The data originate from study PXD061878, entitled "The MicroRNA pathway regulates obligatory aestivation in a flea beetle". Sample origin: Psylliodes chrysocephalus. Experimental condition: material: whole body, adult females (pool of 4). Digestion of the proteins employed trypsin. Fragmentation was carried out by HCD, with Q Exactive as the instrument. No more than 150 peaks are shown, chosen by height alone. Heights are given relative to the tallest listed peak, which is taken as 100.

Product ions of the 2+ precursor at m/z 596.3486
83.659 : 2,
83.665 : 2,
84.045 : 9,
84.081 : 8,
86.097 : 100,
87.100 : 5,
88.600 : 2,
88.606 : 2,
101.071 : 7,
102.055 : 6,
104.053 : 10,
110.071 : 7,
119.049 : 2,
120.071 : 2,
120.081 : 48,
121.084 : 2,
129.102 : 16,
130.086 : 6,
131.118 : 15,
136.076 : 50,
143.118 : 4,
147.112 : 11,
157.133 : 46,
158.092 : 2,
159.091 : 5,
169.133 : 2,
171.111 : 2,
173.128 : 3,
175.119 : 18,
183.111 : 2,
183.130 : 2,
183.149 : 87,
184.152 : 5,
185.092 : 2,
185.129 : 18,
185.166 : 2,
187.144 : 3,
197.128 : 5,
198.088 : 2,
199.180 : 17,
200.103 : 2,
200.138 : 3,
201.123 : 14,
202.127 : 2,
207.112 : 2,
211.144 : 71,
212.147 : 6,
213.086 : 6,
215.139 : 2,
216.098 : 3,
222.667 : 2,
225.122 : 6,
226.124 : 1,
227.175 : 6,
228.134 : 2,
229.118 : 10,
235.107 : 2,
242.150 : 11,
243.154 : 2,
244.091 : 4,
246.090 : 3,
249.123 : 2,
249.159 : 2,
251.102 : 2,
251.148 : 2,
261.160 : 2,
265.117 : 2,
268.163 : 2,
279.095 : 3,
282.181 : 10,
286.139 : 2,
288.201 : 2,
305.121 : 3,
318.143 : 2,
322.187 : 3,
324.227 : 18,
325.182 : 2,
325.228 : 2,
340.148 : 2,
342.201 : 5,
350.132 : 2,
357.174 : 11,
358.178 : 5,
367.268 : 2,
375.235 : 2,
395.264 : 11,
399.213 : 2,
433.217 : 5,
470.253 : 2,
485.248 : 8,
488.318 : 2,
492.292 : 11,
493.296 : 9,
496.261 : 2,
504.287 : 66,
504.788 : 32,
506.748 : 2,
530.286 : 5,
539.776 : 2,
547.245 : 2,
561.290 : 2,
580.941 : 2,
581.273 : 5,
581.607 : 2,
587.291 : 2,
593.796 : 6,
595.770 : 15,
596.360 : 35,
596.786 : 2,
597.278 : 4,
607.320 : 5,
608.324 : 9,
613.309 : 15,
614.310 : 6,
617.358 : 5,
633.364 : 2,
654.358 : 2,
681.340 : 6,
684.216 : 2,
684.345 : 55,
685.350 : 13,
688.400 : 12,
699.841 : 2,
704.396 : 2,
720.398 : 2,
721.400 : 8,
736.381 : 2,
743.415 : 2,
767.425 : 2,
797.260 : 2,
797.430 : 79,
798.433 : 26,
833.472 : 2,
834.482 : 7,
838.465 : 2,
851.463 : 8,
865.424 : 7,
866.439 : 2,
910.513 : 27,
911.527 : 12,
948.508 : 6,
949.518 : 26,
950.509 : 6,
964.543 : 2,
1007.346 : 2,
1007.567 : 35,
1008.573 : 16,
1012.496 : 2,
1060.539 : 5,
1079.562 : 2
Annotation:
86.097,immonium L/I
183.149,internal LP-CO
797.430,y6
211.144,internal LP
504.287,y8^2
684.345,y5
136.076,immonium Y
120.081,immonium F
157.133,a2
1007.567,y8
504.788,y8^2 iso1
910.513,y7
798.433,y6 iso1
185.129,b2
324.227,internal LPL
175.119,y1
199.180,internal LL-CO
1008.573,y8 iso1
613.309,y4
685.350,y5 iso1
395.264,b4
282.181,b3
84.045,immonium Q-NH3
485.248,y3
101.071,immonium Q
227.175,internal LL
614.310,y4 iso1
212.147,internal LP iso1
87.100,immonium L/I iso1
184.152,internal LP-CO iso1
322.187,y2
367.268,a4
325.228,internal LPL iso1
200.103,internal AQ
121.084,immonium F iso1
158.092,y1-NH3
Proposed peptide: ALPLLAQYFR - 0.99
Precursor error: +1.2 ppm; Intensity explained: 64%; Cleavages seen: 8 of 9; Protein: Aldehyde dehydrogenase domain-containing protein (PSYICH_LOCUS13469, A0A9P0GKT8); Precursor neutral mass: 1190.683 Da
Apparently also in the isolation window: LQDLLDGFIR [z=2] - b2 242.150, y2 288.201, b3 357.174, y4 492.292, y5 607.320, y8 948.508